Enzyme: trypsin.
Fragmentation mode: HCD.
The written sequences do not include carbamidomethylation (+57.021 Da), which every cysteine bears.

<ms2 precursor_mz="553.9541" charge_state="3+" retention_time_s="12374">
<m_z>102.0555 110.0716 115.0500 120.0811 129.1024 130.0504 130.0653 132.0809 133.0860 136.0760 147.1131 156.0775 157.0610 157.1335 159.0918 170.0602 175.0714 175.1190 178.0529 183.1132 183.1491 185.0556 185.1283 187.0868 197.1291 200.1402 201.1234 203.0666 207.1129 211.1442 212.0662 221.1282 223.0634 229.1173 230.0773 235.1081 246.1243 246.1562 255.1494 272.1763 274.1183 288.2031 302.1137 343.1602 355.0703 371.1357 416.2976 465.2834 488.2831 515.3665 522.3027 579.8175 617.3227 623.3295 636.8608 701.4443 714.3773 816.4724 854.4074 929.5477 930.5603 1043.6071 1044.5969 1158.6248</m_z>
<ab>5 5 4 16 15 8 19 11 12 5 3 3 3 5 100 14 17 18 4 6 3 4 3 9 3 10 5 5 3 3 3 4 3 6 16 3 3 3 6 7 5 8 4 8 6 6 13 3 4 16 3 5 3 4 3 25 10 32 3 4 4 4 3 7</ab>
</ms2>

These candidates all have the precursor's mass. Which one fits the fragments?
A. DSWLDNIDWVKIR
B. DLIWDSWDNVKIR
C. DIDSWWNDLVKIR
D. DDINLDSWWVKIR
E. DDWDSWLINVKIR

A, that is, DSWLDNIDWVKIR.

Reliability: confident, 99%
Matched peaks: y1 (175.12) | y2 (288.20) | y3 (416.30) | y4 (515.37) | y5 (701.44) | y6 (816.47) | y7 (929.55) | y7(2+) (465.28) | y8 (1043.61) | y8(2+) (522.30) | y9 (1158.62) | y9(2+) (579.82) | b2 (203.07) | y3-NH3(2+) (200.14) | b2-H2O (185.06) | b3-H2O (371.14) | a2 (175.07) | internal-LD-CO (201.12) | internal-LD (229.12) | internal-DN (230.08) | internal-SW-CO (246.12) | internal-SW (274.12) | internal-DW (302.11) | internal-LDN (343.16) | imm(W) (159.09)